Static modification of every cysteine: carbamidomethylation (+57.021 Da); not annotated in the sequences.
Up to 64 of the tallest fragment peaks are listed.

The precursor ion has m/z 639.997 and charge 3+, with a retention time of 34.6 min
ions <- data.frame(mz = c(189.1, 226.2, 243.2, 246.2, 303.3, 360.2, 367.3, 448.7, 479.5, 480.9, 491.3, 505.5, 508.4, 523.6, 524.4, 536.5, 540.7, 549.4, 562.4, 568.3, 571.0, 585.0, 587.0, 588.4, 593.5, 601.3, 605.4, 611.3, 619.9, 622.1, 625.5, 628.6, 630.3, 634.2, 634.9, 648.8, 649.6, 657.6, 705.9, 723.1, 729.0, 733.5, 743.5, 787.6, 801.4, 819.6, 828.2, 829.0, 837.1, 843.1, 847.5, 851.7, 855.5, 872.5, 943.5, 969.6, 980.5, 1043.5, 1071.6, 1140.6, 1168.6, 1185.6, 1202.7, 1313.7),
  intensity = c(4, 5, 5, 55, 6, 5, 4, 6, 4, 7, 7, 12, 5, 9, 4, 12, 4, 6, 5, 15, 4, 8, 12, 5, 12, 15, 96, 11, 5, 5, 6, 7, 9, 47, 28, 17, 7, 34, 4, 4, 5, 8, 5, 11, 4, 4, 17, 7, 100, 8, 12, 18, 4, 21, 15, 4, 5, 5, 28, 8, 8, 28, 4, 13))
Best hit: SEKERIEAQNKPFDAR - 0.99
Modifications: none
Molecular formula: C81H132N26O28
Calculated monoisotopic mass: 1916.9704 Da
Explained intensity: 73%
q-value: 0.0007
Species: Pogona vitticeps
Measured neutral mass: 1916.969 Da
Order not fixed by the main ion series: F13-D14, A15-R16
What each peak is:
- 189.1: a2
- 246.2: y2
- 303.3: y5^2+
- 367.3: y6^2+
- 491.3: y4-17
- 523.6: y9^2+
- 536.5: b9^2+
- 568.3: y14^3+
- 593.5: b10^2+
- 605.4: y5
- 611.3: y15^3+
- 630.3: b5
- 634.2: p-18^3+
- 648.8: b11-18^2+ or b11-17^2+
- 657.6: b11^2+
- 705.9: b12^2+
- 723.1: y12^2+
- 733.5: y6
- 743.5: b6
- 787.6: y13^2+
- 828.2: b14-18^2+
- 837.1: b14^2+
- 847.5: y7
- 851.7: y14^2+
- 855.5: b7-17
- 872.5: b7 or b15^2+
- 943.5: b8
- 1071.6: b9
- 1185.6: b10
- 1313.7: b11

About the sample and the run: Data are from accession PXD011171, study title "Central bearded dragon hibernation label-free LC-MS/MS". Material from Pogona vitticeps was analysed. Protease: trypsin. These spectra were measured on Orbitrap Fusion Lumos. Low-resolution MS/MS; allow 0.5 m/z on fragment masses.